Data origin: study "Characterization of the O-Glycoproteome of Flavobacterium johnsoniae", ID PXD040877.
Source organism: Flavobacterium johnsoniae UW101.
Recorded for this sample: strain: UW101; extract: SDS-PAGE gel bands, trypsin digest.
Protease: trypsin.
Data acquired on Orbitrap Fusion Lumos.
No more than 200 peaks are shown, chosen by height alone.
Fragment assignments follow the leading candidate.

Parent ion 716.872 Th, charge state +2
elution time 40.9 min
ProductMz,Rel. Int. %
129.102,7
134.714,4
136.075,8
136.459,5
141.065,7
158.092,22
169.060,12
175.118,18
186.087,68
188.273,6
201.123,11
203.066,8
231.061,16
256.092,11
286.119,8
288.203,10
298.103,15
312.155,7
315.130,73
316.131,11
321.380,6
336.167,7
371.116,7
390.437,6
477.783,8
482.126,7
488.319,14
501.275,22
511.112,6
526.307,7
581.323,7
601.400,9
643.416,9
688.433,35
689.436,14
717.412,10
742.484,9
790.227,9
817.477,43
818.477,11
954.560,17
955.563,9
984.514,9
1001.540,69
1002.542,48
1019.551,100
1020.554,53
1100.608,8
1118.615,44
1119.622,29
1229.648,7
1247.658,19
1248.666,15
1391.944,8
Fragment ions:
y8 1019.551
b3 315.130
y8-H2O 1001.540
b2 186.087
y8 13C 1020.554
y8-H2O 13C 1002.542
y9 1118.615
y7 817.477
y6 688.433
y9 13C 1119.622
a2 158.092
y8-H2O++ 501.275
y10 1247.658
y1 175.118
b3-NH3 298.103
y10 13C 1248.666
y6 13C 689.436
y4 488.319
b2-NH3 169.060
y7 13C 818.477
internal-SL 201.123
b3 13C 316.131
y2 288.203
y5 601.400
y9-H2O 1100.608
y10-H2O 1229.648
Possible identities: {"NAEVW(ox)ESLSIIR": 0.90}
PTMs: oxidation on W5 | Chemical formula: C63H101N17O21 | Matched intensity: 77% | Protein's organism: Flavobacterium johnsoniae | Precursor neutral mass: 1431.729 Da